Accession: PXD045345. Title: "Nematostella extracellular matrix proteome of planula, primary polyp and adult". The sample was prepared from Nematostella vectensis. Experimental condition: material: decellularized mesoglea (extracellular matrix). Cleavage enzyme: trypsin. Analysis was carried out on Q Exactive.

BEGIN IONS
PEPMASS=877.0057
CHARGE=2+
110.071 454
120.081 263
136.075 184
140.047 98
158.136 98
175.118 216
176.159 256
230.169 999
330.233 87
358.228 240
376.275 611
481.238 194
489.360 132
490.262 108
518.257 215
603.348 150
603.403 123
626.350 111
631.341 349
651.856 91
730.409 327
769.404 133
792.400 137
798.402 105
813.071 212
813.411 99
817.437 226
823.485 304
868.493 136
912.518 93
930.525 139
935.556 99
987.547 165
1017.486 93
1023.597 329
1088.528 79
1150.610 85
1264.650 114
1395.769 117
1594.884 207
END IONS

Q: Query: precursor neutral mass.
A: It comes to 1751.997 Da, via (m/z − 1.00728) × 2.

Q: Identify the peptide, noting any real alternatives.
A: [TMT6plex]-QC[Carbamidomethyl]LVSLGYNIK[TMT6plex], 99%

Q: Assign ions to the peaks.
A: 136.075 imm. Y, 230.169 cleaved tag, 330.233 a1, 358.228 b1, 376.275 y1, 489.360 y2, 490.262 a2, 518.257 b2, 603.348 a3, 603.403 y3, 631.341 b3, 730.409 b4, 817.437 b5, 823.485 y5, 868.493 parent-NH3++, 912.518 b6-H2O, 930.525 b6, 987.547 b7, 1023.597 y7, 1150.610 b8, 1264.650 b9

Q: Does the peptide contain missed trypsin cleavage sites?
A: It has none.